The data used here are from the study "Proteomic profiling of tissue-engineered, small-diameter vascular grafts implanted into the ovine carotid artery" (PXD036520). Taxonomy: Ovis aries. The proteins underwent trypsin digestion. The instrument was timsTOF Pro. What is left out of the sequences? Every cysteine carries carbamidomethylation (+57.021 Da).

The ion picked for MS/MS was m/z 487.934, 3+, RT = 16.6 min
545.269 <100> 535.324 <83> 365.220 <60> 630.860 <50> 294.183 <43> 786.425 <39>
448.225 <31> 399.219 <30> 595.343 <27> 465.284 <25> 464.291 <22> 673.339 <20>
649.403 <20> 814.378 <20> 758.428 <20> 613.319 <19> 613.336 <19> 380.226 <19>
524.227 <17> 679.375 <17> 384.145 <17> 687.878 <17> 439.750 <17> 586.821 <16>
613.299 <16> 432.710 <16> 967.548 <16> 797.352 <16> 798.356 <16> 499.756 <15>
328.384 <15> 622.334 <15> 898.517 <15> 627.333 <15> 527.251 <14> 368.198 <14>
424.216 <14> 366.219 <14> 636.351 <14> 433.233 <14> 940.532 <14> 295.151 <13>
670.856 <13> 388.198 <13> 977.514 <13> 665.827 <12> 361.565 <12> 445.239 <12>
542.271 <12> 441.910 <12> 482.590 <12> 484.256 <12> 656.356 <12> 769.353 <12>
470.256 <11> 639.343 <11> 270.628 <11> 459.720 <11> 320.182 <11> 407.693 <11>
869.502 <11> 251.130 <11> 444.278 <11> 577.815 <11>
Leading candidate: SNAQRQEIAVAFK, near certain, 99%
Modifications: none; Elemental formula: C63H104N20O20; Matched intensity: 38%; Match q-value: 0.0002; Residues the ladder does not order: Q4-E7, F12-K13
Marked peaks: 535.324: y5; 365.220: y3; 630.860: y11^2+; 294.183: y2; 595.343: y10^2+; 464.291: y4; 814.378: b7; 380.226: y7-18^2+; 679.375: y12-17^2+; 384.145: b4-17; 687.878: y12^2+; 586.821: y10-17^2+; 797.352: b7-17; 798.356: b7-17 isotope; 499.756: b9^2+; 622.334: y11-17^2+; 542.271: QRQE internal; 270.628: b5-17^2+; 407.693: b7^2+